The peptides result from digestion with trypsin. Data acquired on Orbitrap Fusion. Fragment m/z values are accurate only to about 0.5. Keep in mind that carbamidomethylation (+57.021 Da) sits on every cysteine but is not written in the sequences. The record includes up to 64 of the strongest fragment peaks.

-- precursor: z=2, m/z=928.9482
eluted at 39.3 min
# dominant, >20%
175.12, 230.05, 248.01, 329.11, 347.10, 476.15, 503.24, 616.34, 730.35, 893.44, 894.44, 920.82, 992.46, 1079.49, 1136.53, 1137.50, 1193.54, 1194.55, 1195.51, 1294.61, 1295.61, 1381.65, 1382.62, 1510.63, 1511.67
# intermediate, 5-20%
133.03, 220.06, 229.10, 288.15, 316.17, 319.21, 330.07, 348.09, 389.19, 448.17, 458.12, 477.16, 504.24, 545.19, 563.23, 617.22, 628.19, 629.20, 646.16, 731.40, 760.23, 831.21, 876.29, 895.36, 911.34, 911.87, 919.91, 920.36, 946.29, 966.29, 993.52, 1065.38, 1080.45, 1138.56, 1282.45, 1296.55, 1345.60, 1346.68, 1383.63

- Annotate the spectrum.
  - 133.03: a1
- 175.12: y1
- 220.06: a2
- 230.05: b2-H2O
- 248.01: b2
- 288.15: y2
- 319.21: a3
- 329.11: b3-H2O
- 347.10: b3
- 389.19: y3
- 448.17: a4
- 458.12: b4-H2O
- 476.15: b4
- 477.16: b4+i
- 503.24: y4
- 504.24: y4+i
- 545.19: b5-H2O
- 563.23: b5
- 616.34: y5
- 617.22: y5+i
- 646.16: b6-H2O
- 730.35: y6
- 731.40: y6+i
- 760.23: b8-H2O
- 876.29: y7-NH3
- 893.44: y7
- 894.44: y7+i
- 919.91: prec-H2O^2
- 946.29: b10-H2O
- 992.46: y8
- 993.52: y8+i
- 1079.49: y9
- 1080.45: y9+i
- 1136.53: y10
- 1137.50: y10+i
- 1193.54: y11
- 1194.55: y11+i
- 1294.61: y12
- 1295.61: y12+i
- 1381.65: y13
- 1382.62: y13+i
- 1510.63: y14
- 1511.67: y14+i

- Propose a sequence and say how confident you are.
  CSVESTGGSVYNINTIR
Certainty: 0.99

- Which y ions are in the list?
  y1, y2, y3, y4, y5, y6, y7, y8, y9, y10, y11, y12, y13 and y14.

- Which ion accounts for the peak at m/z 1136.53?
  That's y10 at m/z 1136.53, in other words the last 10 residues (GSVYNINTIR), charge 1+.